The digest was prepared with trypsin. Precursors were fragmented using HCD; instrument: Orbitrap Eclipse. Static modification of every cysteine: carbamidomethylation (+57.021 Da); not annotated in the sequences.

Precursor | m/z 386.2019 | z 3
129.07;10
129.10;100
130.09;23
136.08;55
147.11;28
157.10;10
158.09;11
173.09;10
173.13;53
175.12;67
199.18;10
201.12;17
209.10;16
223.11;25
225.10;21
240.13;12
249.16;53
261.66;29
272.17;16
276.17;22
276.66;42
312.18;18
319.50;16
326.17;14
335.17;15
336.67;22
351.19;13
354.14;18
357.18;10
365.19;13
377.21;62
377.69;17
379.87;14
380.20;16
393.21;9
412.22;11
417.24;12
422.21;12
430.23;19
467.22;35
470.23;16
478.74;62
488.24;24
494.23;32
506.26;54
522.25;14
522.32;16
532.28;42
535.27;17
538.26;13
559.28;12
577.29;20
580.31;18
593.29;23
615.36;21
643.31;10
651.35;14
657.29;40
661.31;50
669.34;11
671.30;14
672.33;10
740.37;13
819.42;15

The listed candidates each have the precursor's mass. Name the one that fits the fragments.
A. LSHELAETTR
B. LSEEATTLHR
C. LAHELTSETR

A.

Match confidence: secure
Ions assigned: 158.09 -> y1-NH3, 173.13 -> a2, 175.12 -> y1, 201.12 -> b2, 276.17 -> y2, 319.50 -> y8+++, 326.17 -> b6++, 354.14 -> int SHE, 377.21 -> y3, 380.20 -> precursor-H2O+++, 467.22 -> b4, 470.23 -> y8-NH3++, 478.74 -> y8++, 488.24 -> y4-H2O, 506.26 -> y4, 522.25 -> y9++, 559.28 -> y5-H2O, 577.29 -> y5, 580.31 -> b5, 651.35 -> b6, 819.42 -> y7